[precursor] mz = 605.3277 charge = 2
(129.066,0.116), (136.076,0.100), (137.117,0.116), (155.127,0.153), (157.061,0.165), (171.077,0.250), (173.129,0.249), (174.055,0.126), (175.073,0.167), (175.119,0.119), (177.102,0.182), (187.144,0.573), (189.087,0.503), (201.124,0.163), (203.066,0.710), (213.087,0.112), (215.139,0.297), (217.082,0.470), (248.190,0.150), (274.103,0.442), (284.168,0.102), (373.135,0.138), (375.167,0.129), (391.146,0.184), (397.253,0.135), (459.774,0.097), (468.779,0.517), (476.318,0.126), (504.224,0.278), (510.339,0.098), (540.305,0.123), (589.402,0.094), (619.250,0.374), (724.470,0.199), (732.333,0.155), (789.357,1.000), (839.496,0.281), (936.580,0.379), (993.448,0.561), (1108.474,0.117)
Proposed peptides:
1. SDAPDTLLLEK[Label:13C(6)15N(2)]: 99%
Modified residues: a heavy SILAC label on K11
Chemical formula: C46[13C]6H88N10[15N]2O20
Intensity explained: 31%
Bonds covered: 8 of 10
Source protein: Geranylgeranyl transferase type-2 subunit beta (RABGGTB, P53611)
Location: 12-22
Taxon: Homo sapiens
Neutral mass: 1208.641 Da
Stretches of unproven order: S1-D2, T6-L7
Identified fragments: 203.07 -> b2; 468.78 -> y8 2+; 274.10 -> b3; 839.50 -> y7; 724.47 -> y6; 175.07 -> a2; 155.13 -> y1; 397.25 -> y3; 540.31 -> int. PDTLL; 137.12 -> y1-H2O; 284.17 -> y2; 510.34 -> y4; 459.77 -> y8-H2O 2+

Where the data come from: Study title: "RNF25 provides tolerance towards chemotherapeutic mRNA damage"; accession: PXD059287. Material from Homo sapiens was analysed. Recorded for this sample: strain: HAP1; material: cells; dose: 5 µM; time: 4 hours; extract: diGly (ubiquitin remnant) peptide enrichment. The digesting enzyme was trypsin. Mass spectrometer Q Exactive Plus, fragmentation HCD.